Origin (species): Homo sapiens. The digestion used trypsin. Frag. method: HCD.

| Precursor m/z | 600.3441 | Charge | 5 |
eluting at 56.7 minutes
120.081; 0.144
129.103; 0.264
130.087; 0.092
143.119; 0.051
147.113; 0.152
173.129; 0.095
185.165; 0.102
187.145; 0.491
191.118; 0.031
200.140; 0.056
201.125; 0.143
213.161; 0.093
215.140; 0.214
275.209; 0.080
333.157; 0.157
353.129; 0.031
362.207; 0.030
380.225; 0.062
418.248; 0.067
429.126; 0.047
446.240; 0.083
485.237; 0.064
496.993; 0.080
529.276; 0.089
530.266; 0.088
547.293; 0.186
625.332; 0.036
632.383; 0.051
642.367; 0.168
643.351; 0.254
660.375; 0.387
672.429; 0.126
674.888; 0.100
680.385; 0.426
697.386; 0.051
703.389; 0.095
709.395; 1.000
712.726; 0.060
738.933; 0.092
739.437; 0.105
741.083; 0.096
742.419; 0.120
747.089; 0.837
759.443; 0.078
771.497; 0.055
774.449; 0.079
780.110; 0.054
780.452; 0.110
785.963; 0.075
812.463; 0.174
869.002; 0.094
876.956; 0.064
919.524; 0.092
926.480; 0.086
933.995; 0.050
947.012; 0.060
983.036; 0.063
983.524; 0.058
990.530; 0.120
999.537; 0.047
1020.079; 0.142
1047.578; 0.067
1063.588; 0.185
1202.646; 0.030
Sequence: TLFANIVLSGGSTLFKGFGDRLLSEVKK (99%)
Mods: none
Precursor mass error: +4.7 ppm
Matched intensity: 80%
Measured neutral mass: 2996.684 Da
Assignments: y1 = 147.113; y2 = 275.209; y12++ = 674.888; y13++ = 738.933; y14++ = 812.463; y15++ = 869.002; y16++ = 919.524; y17+++ = 642.367; y19++ = 1020.079; y19+++ = 680.385; y20++ = 1063.588; y20+++ = 709.395; y21+++ = 747.089; y22+++ = 780.110; b2 = 215.140; b3 = 362.207; b5 = 547.293; b6 = 660.375; b7 = 759.443; y1-H2O = 129.103; y1-NH3 = 130.087; y18-NH3++ = 983.036; b5-H2O = 529.276; b5-NH3 = 530.266; b6-NH3 = 643.351; b7-NH3 = 742.419; b19-H2O++ = 947.012; a2 = 187.145; a6 = 632.383; int. LS-CO = 173.129; int. IV-CO = 185.165; int. LS = 201.125; int. IV = 213.161; int. FAN = 333.157; int. LFAN = 446.240; imm(F) = 120.081; y13++ isotope = 739.437